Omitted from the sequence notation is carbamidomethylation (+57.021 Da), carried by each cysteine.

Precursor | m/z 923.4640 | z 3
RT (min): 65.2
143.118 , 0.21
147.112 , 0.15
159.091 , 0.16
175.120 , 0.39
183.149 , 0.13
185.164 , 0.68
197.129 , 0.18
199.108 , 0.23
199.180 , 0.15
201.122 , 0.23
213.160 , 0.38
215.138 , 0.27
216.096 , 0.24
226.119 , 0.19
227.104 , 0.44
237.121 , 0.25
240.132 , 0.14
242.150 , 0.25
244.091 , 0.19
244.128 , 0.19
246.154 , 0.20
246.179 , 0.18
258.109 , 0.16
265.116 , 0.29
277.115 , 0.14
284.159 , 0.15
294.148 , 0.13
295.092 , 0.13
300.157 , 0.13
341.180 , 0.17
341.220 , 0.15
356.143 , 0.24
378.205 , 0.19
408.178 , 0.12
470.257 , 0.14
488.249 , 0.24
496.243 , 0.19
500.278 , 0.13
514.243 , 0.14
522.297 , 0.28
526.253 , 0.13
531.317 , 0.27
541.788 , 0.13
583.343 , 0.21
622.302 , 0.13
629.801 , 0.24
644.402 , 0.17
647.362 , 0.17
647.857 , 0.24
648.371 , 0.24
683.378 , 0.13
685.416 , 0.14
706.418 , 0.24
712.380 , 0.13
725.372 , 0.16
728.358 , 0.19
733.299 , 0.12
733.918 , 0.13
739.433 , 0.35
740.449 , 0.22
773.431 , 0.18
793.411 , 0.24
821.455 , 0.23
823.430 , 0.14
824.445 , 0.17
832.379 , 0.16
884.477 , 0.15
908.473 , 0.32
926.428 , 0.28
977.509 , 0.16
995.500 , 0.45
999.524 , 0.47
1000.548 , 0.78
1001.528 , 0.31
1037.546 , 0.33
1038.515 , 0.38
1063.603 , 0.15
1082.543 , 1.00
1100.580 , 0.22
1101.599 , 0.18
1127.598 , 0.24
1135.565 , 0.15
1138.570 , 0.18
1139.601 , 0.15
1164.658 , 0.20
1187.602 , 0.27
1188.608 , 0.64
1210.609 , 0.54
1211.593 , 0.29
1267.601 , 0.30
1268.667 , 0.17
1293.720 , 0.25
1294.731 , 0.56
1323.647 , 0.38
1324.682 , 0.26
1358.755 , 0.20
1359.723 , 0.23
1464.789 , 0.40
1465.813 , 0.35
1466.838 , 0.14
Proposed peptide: VSPETVDSVIM(+15.99)GNVLQSSSDAIYLAR at M+1 [50%]; else VSPETVDSVIM(+15.99)GN(+0.98)VLQSSSDAIYLAR [25%]; else VSPETVDSVIM(+15.99)GNVLQ(+0.98)SSSDAIYLAR [10%]
Protein's organism: Homo sapiens | Neutral mass: 2767.370 Da (M+1 peak)
Peak assignments (best match):
175.120 y1
246.154 y2
284.159 b3
496.243 b5-H2O
514.243 b5
522.297 y4
541.788 y10++
706.418 y6
728.358 b7
821.455 y7
908.473 y8
977.509 y9-H2O
995.500 y9
1082.543 y10
1210.609 y11

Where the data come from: The specimen is from Homo sapiens. Experimental condition: material: spermatozoa; clinical group: healthy normozoospermic fertile. Protease used: trypsin. Spectrometer: Q Exactive HF.